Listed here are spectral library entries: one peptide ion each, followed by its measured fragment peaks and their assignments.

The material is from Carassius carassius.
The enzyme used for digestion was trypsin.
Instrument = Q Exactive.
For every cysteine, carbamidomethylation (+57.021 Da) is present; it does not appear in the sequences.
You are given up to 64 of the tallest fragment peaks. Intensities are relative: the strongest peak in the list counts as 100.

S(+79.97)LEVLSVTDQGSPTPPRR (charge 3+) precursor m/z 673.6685
m/z:1609.863 abundance:100 label:y15
m/z:1510.794 abundance:91 label:y14
m/z:1397.711 abundance:62 label:y13
m/z:1738.917 abundance:36 label:y16
m/z:1921.004 abundance:31
m/z:312.155 abundance:30 label:b3-H3PO4
m/z:995.538 abundance:29 label:y9
m/z:1211.607 abundance:12 label:y11
m/z:411.223 abundance:9 label:b4-H3PO4
m/z:650.331 abundance:8
m/z:1310.680 abundance:7 label:y12
m/z:870.953 abundance:7
m/z:410.131 abundance:6 label:b3
m/z:155.118 abundance:6
m/z:183.113 abundance:5 label:b2-H3PO4
m/z:1740.012 abundance:4
m/z:547.038 abundance:3
m/z:498.777 abundance:3
m/z:418.822 abundance:3
m/z:162.575 abundance:3
m/z:294.142 abundance:3
m/z:555.782 abundance:3 label:y10^2+
m/z:870.464 abundance:3
m/z:266.149 abundance:2
m/z:175.119 abundance:2 label:y1
m/z:616.297 abundance:2
m/z:706.403 abundance:2 label:y6-NH3
m/z:281.088 abundance:2 label:b2
m/z:660.586 abundance:2
m/z:538.233 abundance:2
m/z:647.929 abundance:2
m/z:589.278 abundance:2
m/z:420.720 abundance:1
m/z:316.464 abundance:1
m/z:231.943 abundance:1
m/z:242.111 abundance:1 label:internal GSP
m/z:179.857 abundance:1
How sure: very high

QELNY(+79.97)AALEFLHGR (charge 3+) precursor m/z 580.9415
m/z:629.348 abundance:100 label:y5
m/z:758.391 abundance:53 label:y6
m/z:650.440 abundance:47
m/z:836.689 abundance:40
m/z:482.282 abundance:36 label:y4
m/z:369.199 abundance:33 label:y3
m/z:942.526 abundance:28
m/z:871.477 abundance:26 label:y7
m/z:924.515 abundance:25
m/z:720.666 abundance:22
m/z:471.765 abundance:21 label:y8^2+
m/z:162.615 abundance:21
m/z:418.795 abundance:21
m/z:547.016 abundance:19
m/z:547.088 abundance:18
m/z:477.006 abundance:16
m/z:228.136 abundance:16
m/z:162.628 abundance:15
m/z:417.839 abundance:14
m/z:301.140 abundance:14
m/z:232.140 abundance:14 label:y2
m/z:337.126 abundance:14
m/z:330.936 abundance:13
m/z:304.329 abundance:13
m/z:304.369 abundance:11
m/z:219.060 abundance:10
m/z:172.469 abundance:7
How sure: very high

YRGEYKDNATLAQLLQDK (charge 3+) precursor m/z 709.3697
m/z:815.446 abundance:100
m/z:2127.115 abundance:98
m/z:921.502 abundance:37
m/z:1200.672 abundance:34
m/z:912.415 abundance:33 label:b7
m/z:1029.590 abundance:32 label:y9
m/z:418.568 abundance:29
m/z:928.541 abundance:27 label:y8
m/z:506.233 abundance:27 label:b4
m/z:1214.670 abundance:27 label:y11
m/z:669.295 abundance:26 label:b5
m/z:577.268 abundance:25
m/z:226.119 abundance:24
m/z:591.263 abundance:24 label:b10-NH3^2+
m/z:713.402 abundance:23
m/z:1077.604 abundance:23
m/z:390.199 abundance:22 label:y3
m/z:649.926 abundance:20
m/z:686.326 abundance:19
m/z:691.846 abundance:19
m/z:546.679 abundance:18
m/z:162.483 abundance:17
m/z:503.284 abundance:16 label:y4
m/z:379.207 abundance:15
m/z:510.178 abundance:15
m/z:573.241 abundance:15
m/z:367.060 abundance:14
m/z:330.729 abundance:14
m/z:186.029 abundance:14
m/z:230.081 abundance:14
m/z:384.230 abundance:14
m/z:201.124 abundance:13
m/z:373.175 abundance:13 label:y3-NH3
m/z:355.527 abundance:13
m/z:326.895 abundance:13
m/z:210.026 abundance:12
m/z:162.495 abundance:12
m/z:270.265 abundance:12
m/z:162.438 abundance:12
m/z:203.099 abundance:10
m/z:162.534 abundance:10
m/z:155.081 abundance:9
m/z:164.582 abundance:9
How sure: very high